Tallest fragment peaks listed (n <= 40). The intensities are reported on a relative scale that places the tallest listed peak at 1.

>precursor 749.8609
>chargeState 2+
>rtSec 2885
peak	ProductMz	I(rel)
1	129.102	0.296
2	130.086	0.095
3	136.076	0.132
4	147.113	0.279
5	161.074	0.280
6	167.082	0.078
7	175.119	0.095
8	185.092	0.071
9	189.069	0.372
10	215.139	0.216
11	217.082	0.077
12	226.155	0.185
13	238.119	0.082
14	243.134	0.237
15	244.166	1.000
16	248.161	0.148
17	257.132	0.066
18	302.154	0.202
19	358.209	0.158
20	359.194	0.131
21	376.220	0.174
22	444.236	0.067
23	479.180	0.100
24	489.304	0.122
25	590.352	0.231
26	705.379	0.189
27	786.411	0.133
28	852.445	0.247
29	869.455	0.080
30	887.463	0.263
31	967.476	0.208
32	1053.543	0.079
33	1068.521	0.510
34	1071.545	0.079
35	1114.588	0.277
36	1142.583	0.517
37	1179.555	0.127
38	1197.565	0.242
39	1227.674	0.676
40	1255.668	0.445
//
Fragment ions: y1 at 147.113 | y2 at 248.161 | y3 at 376.220 | y4 at 489.304 | y5 at 590.352 | y6 at 705.379 | y7 at 852.445 | y8 at 967.476 | y9 at 1068.521 | y10 at 1197.565 | b2 at 189.069 | b3 at 302.154 | y1-H2O at 129.102 | y1-NH3 at 130.086 | y3-H2O at 358.209 | y3-NH3 at 359.194 | y10-H2O at 1179.555 | a2 at 161.074 | internal TL at 215.139 | internal TN(deam) at 217.082 | internal LE at 243.134 | internal TN(deam)FN(deam) at 479.180
Possible sequences:
1. GMLETN(deam)FN(deam)TLQTK	0.99
Formula: C64H103N15O24S; Intensity explained: 52%; Cleavages seen: 11 of 12

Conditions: The proteins were cleaved with trypsin. Spectra were acquired on Orbitrap Fusion Lumos.